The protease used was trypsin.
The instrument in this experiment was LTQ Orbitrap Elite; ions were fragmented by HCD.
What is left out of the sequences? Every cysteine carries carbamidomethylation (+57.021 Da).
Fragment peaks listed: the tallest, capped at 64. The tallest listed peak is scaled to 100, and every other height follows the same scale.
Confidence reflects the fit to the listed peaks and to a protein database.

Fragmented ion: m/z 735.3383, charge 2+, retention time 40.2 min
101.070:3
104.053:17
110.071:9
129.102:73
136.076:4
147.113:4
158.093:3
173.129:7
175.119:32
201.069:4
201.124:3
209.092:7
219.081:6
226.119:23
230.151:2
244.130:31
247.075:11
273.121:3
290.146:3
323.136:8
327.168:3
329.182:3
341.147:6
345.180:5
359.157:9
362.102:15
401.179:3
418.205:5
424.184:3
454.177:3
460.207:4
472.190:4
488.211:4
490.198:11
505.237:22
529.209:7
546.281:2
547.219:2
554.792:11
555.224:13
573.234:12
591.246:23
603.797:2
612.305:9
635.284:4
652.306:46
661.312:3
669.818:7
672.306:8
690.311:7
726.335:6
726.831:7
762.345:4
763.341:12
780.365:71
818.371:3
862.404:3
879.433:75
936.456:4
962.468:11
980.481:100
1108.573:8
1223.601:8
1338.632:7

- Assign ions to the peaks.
  175.12: y1 +R
290.15: y2 +D
418.21: y3 +Q
505.24: y4 +S
652.31: y5 +F
780.37: y6 +Q
879.43: y7 +V
980.48: y8 +T
1108.57: y9 +K
554.79: y9++
1223.60: y10 +D
612.31: y10++
1338.63: y11 +D
669.82: y11++
247.08: b2 +MD
362.10: b3 +D
490.20: b4 +K
591.25: b5 +T
690.31: b6 +V
818.37: b7 +Q
158.09: y1-NH3
273.12: y2-NH3
401.18: y3-NH3
488.21: y4-NH3
635.28: y5-NH3
763.34: y6-NH3
862.40: y7-NH3
962.47: y8-H2O
546.28: y9-NH3++
603.80: y10-NH3++
661.31: y11-NH3++
472.19: b4-H2O
573.23: b5-H2O
672.31: b6-H2O
219.08: a2
726.34: precursor-H2O++
726.83: precursor-NH3++
173.13: int TV-CO
201.12: int TV
230.15: int KT
244.13: int DK
327.17: int DKT-H2O
329.18: int TVQ
345.18: int DKT
359.16: int DDK
460.21: int DDKT
101.07: immonium Q
104.05: immonium M

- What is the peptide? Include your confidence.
  - MDDKTVQFSQDR, very high, 99%

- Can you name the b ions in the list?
  b2, b3, b4, b5, b6 and b7.

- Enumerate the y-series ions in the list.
  y1, y2, y3, y4, y5, y6, y7, y8, y9, y10 and y11.

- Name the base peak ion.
  m/z 980.481 is identified as y8, representing the last 8 residues (TVQFSQDR), charge 1+.

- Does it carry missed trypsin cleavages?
  Yes, 1: after K4.